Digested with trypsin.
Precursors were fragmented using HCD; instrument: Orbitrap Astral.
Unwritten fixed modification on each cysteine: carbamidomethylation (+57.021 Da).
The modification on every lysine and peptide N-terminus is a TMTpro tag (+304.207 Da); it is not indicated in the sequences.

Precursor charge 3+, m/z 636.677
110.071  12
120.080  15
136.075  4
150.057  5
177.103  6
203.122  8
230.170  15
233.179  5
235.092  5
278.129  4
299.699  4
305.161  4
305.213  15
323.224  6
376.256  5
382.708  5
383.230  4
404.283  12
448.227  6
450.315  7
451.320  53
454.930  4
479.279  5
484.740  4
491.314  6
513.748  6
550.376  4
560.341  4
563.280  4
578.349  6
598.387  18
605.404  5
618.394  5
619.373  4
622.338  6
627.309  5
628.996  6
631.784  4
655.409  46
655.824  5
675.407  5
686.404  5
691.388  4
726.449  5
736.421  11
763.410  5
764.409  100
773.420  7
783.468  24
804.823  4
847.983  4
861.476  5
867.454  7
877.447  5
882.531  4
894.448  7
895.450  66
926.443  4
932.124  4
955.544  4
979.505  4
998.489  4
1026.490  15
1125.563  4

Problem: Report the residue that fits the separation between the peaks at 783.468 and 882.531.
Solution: Taking the difference yields 99.063, in agreement with valine (V), residue mass 99.068.

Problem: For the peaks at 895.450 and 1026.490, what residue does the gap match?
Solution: Gap 131.040: methionine (M), residue mass 131.040.

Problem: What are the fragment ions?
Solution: {"intact tag": 305.213, "b1": 404.283, "b2": 491.314, "b3-H2O": 560.341, "b3": 578.349, "a5": 736.421, "b5": 764.409, "y8": 783.468, "b15++": 867.454, "b6-H2O": 877.447, "y9": 882.531, "b6": 895.450, "b7": 1026.490, "b8": 1125.563}

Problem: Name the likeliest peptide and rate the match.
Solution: VSSGEMMVGGLAPGRR - probable, 90%

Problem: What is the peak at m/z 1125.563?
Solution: The signal at m/z 1125.563 is annotated b8: the first 8 residues (VSSGEMMV), charge 1+.

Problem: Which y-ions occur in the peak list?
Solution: y8 and y9.

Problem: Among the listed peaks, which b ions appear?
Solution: b1, b2, b3, b5, b6, b7, b8 and b15.